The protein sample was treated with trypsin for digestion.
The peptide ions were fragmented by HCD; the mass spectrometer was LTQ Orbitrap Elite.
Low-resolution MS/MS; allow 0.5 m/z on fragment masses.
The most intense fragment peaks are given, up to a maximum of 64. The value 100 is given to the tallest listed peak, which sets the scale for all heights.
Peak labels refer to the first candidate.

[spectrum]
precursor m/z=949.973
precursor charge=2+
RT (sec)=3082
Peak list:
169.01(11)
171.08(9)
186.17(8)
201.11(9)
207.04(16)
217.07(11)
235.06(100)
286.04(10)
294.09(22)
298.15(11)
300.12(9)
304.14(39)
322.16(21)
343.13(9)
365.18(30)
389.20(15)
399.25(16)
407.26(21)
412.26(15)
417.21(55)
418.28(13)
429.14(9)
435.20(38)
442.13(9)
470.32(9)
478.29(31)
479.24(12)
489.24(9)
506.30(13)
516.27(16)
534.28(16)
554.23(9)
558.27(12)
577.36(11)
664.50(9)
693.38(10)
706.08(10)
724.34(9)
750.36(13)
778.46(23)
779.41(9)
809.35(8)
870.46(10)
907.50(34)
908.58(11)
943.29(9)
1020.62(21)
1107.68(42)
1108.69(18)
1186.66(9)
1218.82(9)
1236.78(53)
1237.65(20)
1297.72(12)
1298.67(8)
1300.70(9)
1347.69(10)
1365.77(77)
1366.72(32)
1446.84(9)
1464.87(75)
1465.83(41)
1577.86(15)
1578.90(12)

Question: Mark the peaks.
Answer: b2 at 235.06, y12 at 1365.77, y13 at 1464.87, b4-H2O at 417.21, y11 at 1236.78, y10 at 1107.68, y13 iso1 at 1465.83, b3-H2O at 304.14, b4 at 435.20, y8 at 907.50, y12 iso1 at 1366.72, y4 at 478.29, y3 at 365.18, y7 at 778.46, a3 at 294.09, b3 at 322.16, a4 at 407.26, y9 at 1020.62, y11 iso1 at 1237.65, y10 iso1 at 1108.69, b5-H2O at 516.27, b5 at 534.28, a2 at 207.04, y14 at 1577.86, b4-H2O iso1 at 418.28, a5 at 506.30, y4 iso1 at 479.24, y14 iso1 at 1578.90, y5 at 577.36, b2-H2O at 217.07, y8 iso1 at 908.58, y12-H2O at 1347.69, y7 iso1 at 779.41, y10^2 at 554.23, y6 at 664.50

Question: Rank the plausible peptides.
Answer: M(+15.99)SSIVEESIENSVLAFK (confidence 99%)